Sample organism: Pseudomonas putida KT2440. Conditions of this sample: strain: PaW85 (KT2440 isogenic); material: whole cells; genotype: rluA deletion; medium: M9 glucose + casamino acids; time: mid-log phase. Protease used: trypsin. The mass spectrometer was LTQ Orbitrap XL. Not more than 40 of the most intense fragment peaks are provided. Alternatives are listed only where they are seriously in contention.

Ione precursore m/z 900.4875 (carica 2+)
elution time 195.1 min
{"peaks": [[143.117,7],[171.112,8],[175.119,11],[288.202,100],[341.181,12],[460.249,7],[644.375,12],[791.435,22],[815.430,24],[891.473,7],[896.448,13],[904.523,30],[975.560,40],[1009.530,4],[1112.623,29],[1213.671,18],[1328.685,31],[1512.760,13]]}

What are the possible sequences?
#1 AVSTLDTHALFALGDLR (confidence 99%)

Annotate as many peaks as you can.
175.119 = y1 | 288.202 = y2 | 460.249 = y4 | 644.375 = y6 | 791.435 = y7 | 904.523 = y8 | 975.560 = y9 | 1112.623 = y10 | 1213.671 = y11 | 1328.685 = y12 | 815.430 = y15²⁺ | 171.112 = b2 | 896.448 = b9 | 1009.530 = b10 | 1512.760 = b15 | 341.181 = b4-H2O | 143.117 = a2 | 891.473 = precursor-H2O²⁺

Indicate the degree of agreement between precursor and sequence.
From the calculated m/z, 900.4862, an error of +1.5 ppm follows.

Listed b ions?
b2, b9, b10 and b15.

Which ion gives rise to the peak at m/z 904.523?
The peak at m/z 904.523 belongs to y8, i.e. the last 8 residues (LFALGDLR), charge 1+.